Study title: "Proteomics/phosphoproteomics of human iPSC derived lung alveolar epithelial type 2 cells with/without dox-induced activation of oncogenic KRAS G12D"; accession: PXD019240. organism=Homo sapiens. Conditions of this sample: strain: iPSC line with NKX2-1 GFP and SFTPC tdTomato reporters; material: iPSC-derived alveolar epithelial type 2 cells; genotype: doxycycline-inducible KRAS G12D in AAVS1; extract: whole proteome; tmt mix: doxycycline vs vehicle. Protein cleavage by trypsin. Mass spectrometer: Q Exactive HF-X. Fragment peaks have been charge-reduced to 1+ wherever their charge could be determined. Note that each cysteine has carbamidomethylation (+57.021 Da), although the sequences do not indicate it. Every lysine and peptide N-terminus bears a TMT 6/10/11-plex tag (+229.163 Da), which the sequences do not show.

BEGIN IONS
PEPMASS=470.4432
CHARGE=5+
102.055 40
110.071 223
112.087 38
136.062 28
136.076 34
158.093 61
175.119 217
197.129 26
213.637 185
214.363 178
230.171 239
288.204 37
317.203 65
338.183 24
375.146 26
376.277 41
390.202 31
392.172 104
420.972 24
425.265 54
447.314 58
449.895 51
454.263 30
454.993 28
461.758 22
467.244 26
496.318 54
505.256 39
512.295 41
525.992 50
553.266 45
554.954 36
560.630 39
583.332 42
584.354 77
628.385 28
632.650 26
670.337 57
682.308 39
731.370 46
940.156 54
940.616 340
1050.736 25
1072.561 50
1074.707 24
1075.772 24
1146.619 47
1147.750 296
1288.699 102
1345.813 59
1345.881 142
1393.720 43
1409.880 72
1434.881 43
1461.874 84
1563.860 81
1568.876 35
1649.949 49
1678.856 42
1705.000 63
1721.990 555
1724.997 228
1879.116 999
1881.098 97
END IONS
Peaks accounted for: [(102.055, "Imm-E"), (110.071, "Imm-H"), (112.087, "Imm-R-NH3"), (158.093, "y1-NH3"), (175.119, "y1"), (230.171, "cleaved tag"), (317.203, "b1"), (375.146, "y3-NH3"), (392.172, "y3"), (454.263, "b2"), (505.256, "y4"), (670.337, "b4"), (1393.720, "y9"), (1678.856, "y11")]
Candidate: SHTDERPHKCHLCGR (0.90)
Elemental formula: C91[13C]8H160N32[15N]2O28S2
Mass error: +0.2 ppm
Backbone bonds with an ion: 7 of 14
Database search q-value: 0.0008
Protein match: Transcriptional repressor CTCF (CTCF, P49711)
Observed mass: 2347.180 Da